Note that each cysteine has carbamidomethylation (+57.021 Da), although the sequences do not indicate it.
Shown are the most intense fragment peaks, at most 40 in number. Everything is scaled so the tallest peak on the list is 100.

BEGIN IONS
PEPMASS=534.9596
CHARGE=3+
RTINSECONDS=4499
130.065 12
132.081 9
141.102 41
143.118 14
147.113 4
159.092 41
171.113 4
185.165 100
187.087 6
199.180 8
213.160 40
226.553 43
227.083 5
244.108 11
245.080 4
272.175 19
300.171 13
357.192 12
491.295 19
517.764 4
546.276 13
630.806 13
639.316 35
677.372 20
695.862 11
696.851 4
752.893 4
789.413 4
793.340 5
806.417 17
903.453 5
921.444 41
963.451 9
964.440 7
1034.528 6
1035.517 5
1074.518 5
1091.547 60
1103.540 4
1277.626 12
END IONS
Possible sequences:
1. VIIWGIDEWSTRK (near certain)
Bonds covered: 9 of 12 | Residues the ladder does not order: V1-I2, S10-R12
Matched peaks: 143.118 = int(GI-CO); 147.113 = y1; 159.092 = imm(W); 171.113 = int(GI); 185.165 = a2; 213.160 = b2; 244.108 = int(WG); 272.175 = int(IW-CO); 300.171 = int(IW); 357.192 = int(IWG); 491.295 = y4; 517.764 = y8++; 546.276 = y9++; 630.806 = y10-NH3++; 639.316 = y10++; 677.372 = y5; 695.862 = y11++; 806.417 = y6; 921.444 = y7; 1034.528 = y8; 1074.518 = y9-NH3; 1091.547 = y9; 1277.626 = y10

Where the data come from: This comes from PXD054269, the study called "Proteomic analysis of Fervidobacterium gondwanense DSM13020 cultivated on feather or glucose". Sample source (organism): Fervidobacterium gondwanense DSM 13020. The sample: strain: DSM 13020; genome: CP126501. The peptides result from digestion with trypsin. Source instrument: Orbitrap Exploris 480.